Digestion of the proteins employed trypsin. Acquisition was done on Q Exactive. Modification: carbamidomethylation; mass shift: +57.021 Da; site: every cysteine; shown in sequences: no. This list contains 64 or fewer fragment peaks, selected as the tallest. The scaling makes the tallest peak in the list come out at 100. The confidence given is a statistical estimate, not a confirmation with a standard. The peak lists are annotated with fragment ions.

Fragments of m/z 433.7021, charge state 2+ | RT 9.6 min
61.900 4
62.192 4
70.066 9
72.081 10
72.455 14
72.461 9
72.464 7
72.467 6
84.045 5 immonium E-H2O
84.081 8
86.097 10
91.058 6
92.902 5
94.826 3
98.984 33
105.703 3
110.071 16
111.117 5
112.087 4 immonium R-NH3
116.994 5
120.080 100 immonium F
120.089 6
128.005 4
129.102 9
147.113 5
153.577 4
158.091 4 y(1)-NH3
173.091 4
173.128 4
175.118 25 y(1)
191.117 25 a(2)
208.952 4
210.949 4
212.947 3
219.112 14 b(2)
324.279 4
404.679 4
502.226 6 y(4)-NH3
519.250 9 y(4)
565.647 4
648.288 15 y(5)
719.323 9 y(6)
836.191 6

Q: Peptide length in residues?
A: Number of residues: 7.

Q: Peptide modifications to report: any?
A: Modifications to report: none.

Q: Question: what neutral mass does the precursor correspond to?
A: Multiplying (m/z − 1.00728) by 2 gives a neutral mass of 865.390 Da.

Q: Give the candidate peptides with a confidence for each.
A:
1) FAEQTDR 99%

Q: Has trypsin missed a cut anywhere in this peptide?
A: None present.

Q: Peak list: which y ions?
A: y1, y4, y5 and y6.

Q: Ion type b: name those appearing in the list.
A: b2.

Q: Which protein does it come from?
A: Argininosuccinate lyase (argH, A0A0K2G7A4), residues 21 to 27.